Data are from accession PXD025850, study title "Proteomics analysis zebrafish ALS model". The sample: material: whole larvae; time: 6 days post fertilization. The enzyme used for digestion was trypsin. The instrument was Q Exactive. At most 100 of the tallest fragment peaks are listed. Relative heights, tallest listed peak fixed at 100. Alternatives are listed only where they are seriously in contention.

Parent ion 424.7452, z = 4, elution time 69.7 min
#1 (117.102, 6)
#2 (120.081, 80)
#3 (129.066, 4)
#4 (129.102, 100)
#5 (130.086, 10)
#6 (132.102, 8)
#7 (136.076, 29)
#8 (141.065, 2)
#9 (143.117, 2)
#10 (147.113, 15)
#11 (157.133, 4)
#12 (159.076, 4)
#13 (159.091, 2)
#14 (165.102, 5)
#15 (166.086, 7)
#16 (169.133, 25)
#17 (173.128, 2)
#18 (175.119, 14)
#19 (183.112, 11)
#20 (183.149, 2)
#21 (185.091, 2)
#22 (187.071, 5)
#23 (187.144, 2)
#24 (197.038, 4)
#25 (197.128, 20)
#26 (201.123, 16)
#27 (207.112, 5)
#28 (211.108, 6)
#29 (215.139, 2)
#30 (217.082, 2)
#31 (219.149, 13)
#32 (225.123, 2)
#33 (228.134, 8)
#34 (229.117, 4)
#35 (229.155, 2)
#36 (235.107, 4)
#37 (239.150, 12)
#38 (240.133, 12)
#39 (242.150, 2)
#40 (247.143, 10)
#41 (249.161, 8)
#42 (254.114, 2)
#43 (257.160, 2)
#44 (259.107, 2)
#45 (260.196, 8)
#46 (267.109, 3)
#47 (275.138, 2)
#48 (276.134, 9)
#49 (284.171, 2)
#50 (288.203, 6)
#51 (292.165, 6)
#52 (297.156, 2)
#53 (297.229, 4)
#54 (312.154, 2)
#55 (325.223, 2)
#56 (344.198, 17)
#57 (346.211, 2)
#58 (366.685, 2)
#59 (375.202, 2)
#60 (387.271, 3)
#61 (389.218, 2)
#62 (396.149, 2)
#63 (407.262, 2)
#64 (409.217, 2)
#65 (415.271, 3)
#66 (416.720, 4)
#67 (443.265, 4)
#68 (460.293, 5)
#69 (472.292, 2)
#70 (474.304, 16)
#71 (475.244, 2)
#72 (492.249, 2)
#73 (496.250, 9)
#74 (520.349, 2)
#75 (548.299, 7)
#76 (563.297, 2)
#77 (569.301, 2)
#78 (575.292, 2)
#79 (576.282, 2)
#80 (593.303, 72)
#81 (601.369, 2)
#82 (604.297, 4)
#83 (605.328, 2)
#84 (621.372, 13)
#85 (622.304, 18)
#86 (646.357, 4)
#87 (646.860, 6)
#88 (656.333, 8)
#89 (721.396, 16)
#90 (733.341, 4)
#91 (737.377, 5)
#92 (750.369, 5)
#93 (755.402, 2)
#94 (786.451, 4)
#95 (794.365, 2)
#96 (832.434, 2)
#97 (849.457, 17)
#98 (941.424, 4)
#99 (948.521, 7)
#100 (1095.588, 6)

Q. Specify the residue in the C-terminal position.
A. R, that is, arginine.

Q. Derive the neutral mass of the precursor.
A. Subtract 1.00728 from the m/z and multiply the result by 4: 1694.952 Da.

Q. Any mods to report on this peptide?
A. No, there is none to report.

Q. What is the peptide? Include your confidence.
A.
#1 LYKPVFVQKPSSFR, probability 99%

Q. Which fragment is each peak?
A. 120.081 immonium F, 136.076 immonium Y, 175.119 y(1), 249.161 a(2), 297.156 y(5)^2, 325.223 int(KPV), 344.198 int(PVF), 346.211 int(VFV), 375.202 int(FVQ), 389.218 int(YKP), 409.217 y(3), 416.720 y(7)-17^2, 443.265 int(PVFV), 472.292 int(KPVF), 496.250 y(4), 548.299 y(9)^2, 575.292 y(5)-18, 576.282 y(5)-17, 593.303 y(5), 601.369 b(5), 646.357 y(11)^2, 721.396 y(6), 832.434 y(7)-17, 849.457 y(7), 948.521 y(8), 1095.588 y(9)

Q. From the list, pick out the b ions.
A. b5.

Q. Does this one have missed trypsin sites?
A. No.

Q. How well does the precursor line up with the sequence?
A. Since the calculated m/z is 424.7450, the error works out to +0.5 ppm.